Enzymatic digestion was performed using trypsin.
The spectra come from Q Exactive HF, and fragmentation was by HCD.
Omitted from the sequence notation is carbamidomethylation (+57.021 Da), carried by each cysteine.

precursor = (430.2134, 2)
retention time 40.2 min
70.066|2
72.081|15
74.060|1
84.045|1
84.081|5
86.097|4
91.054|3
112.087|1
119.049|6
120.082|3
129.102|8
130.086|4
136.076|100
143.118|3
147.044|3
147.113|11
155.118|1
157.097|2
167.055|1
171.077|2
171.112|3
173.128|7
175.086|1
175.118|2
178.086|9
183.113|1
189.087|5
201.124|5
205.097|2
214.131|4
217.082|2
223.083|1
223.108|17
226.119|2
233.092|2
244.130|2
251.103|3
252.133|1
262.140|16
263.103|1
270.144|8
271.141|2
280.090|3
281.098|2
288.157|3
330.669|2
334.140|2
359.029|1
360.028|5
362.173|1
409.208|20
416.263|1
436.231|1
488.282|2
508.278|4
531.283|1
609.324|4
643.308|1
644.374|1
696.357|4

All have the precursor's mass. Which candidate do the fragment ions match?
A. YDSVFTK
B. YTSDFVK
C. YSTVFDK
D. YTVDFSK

Answer: C

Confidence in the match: 99%
Annotation: 72.081 = imm(V); 74.060 = imm(T); 84.081 = imm(K-NH3); 120.082 = imm(F); 129.102 = y1-H2O; 130.086 = y1-NH3; 136.076 = imm(Y); 147.113 = y1; 171.077 = ST-H2O internal; 173.128 = TV-CO internal; 183.113 = TV-H2O internal; 189.087 = ST internal; 201.124 = TV internal; 223.108 = a2; 233.092 = b2-H2O; 244.130 = y2-H2O; 251.103 = b2; 262.140 = y2; 263.103 = FD internal; 270.144 = STV-H2O internal; 288.157 = STV internal; 334.140 = b3-H2O; 362.173 = VFD internal; 409.208 = y3; 508.278 = y4; 609.324 = y5; 696.357 = y6